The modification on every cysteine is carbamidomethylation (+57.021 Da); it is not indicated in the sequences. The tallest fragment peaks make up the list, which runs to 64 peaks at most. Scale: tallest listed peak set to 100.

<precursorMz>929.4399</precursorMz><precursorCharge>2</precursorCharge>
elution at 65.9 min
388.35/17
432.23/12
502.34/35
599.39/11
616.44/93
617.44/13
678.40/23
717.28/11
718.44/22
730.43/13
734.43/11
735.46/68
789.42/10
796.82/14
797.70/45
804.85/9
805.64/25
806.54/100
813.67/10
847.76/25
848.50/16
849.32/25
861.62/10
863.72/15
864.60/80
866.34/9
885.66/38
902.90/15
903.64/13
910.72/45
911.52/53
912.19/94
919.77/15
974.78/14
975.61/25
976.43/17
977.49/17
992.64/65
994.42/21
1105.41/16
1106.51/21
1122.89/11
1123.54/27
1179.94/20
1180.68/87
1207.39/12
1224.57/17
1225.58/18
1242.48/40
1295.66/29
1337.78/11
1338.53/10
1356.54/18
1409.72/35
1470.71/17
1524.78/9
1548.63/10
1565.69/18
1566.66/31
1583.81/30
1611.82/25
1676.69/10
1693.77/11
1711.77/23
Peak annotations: 678.40 (b6), 717.28 (b7-H2O), 718.44 (b7-NH3 or y6-NH3), 735.46 (y6 or b7), 806.54 (y14^2+), 849.32 (b8-NH3), 864.60 (y7), 866.34 (b8), 975.61 (y8-NH3), 992.64 (y8), 994.42 (b9), 1105.41 (b10-H2O), 1106.51 (b10-NH3), 1123.54 (b10), 1180.68 (y10), 1295.66 (y11), 1409.72 (y12), 1524.78 (y13), 1611.82 (y14)
Putative peptide: FVSDNDGMQELNNIQK[Label:13C(6)], 99%
Monoisotopic mass: 1856.8670 Da; Precursor error: -0.9 ppm; Explained intensity: 41%; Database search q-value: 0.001; Source protein: Peroxisomal membrane protein PEX14 (PEX14, P53112); Location: 212-227; Species: Saccharomyces cerevisiae; Observed mass: 1856.865 Da; Order taken from the database: F1-V2, G7-M8, L11-K16

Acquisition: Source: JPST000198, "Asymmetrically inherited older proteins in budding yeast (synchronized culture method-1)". Sample origin: Saccharomyces cerevisiae. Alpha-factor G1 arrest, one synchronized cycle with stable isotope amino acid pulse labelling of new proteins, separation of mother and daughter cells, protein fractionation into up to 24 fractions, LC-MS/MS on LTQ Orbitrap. Sample conditions: material: mother cells; treatment: alpha-factor synchronization; time: one cell cycle after G1 release; fraction: fraction 2. The sample was digested using trypsin. MS used: LTQ Orbitrap. Fragment masses are of low resolution, good to about 0.5 m/z.